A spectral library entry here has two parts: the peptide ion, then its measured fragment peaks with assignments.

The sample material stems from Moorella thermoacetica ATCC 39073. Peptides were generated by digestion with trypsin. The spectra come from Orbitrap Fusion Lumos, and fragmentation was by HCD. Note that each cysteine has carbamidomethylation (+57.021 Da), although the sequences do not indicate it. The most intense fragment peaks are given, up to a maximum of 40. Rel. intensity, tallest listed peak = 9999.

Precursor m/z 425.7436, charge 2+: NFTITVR
120.081:3982 = immonium F
129.102:551
130.065:814
136.076:674
147.113:550
158.093:426 = y1-NH3
169.134:554
173.129:580 = internal TV-CO
175.087:832
175.119:2612 = y1
178.253:724
187.144:431 = internal TI-CO
197.129:575 = internal TI-H2O
201.124:488 = internal TV
215.139:406 = internal TI
217.097:1209
229.154:1822
233.165:2333
234.124:4582 = a2
245.093:505 = b2-NH3
257.161:461 = y2-NH3
262.118:816 = b2
274.187:654 = y2
294.111:742
303.116:1028
358.209:604 = y3-NH3
359.241:840
375.235:3195 = y3
399.710:436
408.717:1135
488.324:3674 = y4
545.345:698
571.359:389 = y5-H2O
589.364:9999 = y5
590.336:1542
599.327:625
718.392:712
728.412:486
736.405:1880
746.420:2218
Chance of being right: 99%